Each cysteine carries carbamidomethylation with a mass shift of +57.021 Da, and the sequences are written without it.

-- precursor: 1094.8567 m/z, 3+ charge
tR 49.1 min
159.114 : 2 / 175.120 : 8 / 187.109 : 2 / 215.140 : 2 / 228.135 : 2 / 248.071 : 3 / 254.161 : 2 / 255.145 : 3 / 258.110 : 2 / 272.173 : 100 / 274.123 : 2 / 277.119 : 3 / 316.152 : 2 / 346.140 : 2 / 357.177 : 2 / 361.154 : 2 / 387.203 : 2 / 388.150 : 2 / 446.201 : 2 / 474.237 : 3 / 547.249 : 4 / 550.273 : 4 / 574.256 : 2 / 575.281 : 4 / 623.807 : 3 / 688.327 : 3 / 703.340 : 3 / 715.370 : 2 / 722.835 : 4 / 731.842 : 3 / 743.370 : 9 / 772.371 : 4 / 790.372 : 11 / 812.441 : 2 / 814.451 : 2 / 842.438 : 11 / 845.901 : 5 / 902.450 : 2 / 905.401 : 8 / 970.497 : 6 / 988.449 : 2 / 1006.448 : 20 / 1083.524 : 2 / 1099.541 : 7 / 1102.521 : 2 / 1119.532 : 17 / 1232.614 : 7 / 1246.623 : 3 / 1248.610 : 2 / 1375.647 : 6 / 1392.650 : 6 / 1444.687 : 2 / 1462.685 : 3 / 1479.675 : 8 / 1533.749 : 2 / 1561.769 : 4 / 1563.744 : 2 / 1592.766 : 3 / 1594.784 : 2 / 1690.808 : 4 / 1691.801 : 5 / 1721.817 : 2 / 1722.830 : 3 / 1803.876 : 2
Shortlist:
- SSN(+0.98)RTPVVQEFESVELSCIITDSQTSDPR: 95%
Formula: C136H220N38O54S
Monoisotopic mass: 3281.5358 Da
Share of listed intensity explained: 93%
Bond coverage: 24 of 28
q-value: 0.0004
Source protein: Junctional adhesion molecule C (JAM3, Q9BX67)
Position in protein: 36-64
Organism: Homo sapiens
Observed mass: 3281.548 Da
Ions assigned:
| m/z | ion |
|---|---|
| 175.120 | y1 |
| 272.173 | y2 |
| 387.203 | y3 |
| 474.237 | y4 |
| 575.281 | y5 |
| 703.340 | y6 |
| 790.372 | y7 |
| 905.401 | y8 |
| 1006.448 | y9 |
| 1119.532 | y10 |
| 1232.614 | y11 |
| 1392.650 | y12 |
| 1479.675 | y13 |
| 1592.766 | y14 |
| 1721.817 | y15 |
| 446.201 | b4 |
| 547.249 | b5 |
| 743.370 | b7 |
| 842.438 | b8 |
| 970.497 | b9 |
| 1099.541 | b10 |
| 550.273 | b10^2+ |
| 1246.623 | b11 |
| 623.807 | b11^2+ |
| 1375.647 | b12 |
| 688.327 | b12^2+ |
| 1462.685 | b13 |
| 731.842 | b13^2+ |
| 1561.769 | b14 |
| 1690.808 | b15 |
| 845.901 | b15^2+ |
| 1803.876 | b16 |
| 902.450 | b16^2+ |
| 254.161 | y2-18 |
| 255.145 | y2-17 |
| 772.371 | y7-18 |
| 1444.687 | b13-18 |
| 722.835 | b13-18^2+ |
| 159.114 | int. SV-28 |
| 187.109 | int. SV |
| 215.140 | int. IT |
| 228.135 | int. VQ |
| 248.071 | int. SC |
| 258.110 | int. QE |
| 274.123 | int. CI |
| 277.119 | int. EF |
| 316.152 | int. ESV |
| 357.177 | int. VQE |
| 361.154 | int. LSC |
| 1691.801 | b15 iso1 |
| 1722.830 | y15 iso1 |

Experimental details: Species sampled: Homo sapiens. The study quantifies dehydroalanine and dehydrobutyrine modifications on human lens proteins as a function of donor age and age-related nuclear cataract. Lenses from donors of different age groups, with or without cataract, were dissected into regions and fractionated by solubility before label-free proteomics. Recorded for this sample: material: lens fiber cells; extract: urea-insoluble fraction; lens region: outer nucleus. Cleaved with trypsin. Mass spectrometer: Q Exactive. Fragmentation method: HCD.